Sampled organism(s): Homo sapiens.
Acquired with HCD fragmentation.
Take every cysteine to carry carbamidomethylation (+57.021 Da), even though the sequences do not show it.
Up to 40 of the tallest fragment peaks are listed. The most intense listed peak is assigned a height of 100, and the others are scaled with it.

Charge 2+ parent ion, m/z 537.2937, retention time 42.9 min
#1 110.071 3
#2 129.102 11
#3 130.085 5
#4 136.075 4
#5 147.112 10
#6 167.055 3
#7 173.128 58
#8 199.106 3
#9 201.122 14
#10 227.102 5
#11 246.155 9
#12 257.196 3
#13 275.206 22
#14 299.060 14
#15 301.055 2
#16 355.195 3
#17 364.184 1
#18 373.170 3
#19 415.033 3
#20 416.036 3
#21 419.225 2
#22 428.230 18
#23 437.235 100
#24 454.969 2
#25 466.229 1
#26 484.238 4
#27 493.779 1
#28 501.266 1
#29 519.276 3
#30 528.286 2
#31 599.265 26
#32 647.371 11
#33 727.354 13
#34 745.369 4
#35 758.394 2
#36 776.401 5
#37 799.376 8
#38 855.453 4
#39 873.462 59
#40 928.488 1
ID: SLPEKEDKK, secure
Formula: C46H80N12O17 | Precursor mass error: -3.3 ppm | Explained intensity: 88% | Taxon: Homo sapiens | Measured neutral mass: 1072.573 Da
Annotation: y1-H2O at 129.102, y1-NH3 at 130.085, y1 at 147.112, a2 at 173.128, int(PE-CO) at 199.106, b2 at 201.122, int(PE) at 227.102, y2-H2O at 257.196, y2 at 275.206, int(PEK) at 355.195, int(KED) at 373.170, y7-H2O^2 at 428.230, y7^2 at 437.235, int(PEKE) at 484.238, y8^2 at 493.779, y4-H2O at 501.266, y4 at 519.276, precursor-H2O^2 at 528.286, int(PEKED) at 599.265, y5 at 647.371, int(PEKEDK) at 727.354, y6-H2O at 758.394, y6 at 776.401, b7 at 799.376, y7-H2O at 855.453, y7 at 873.462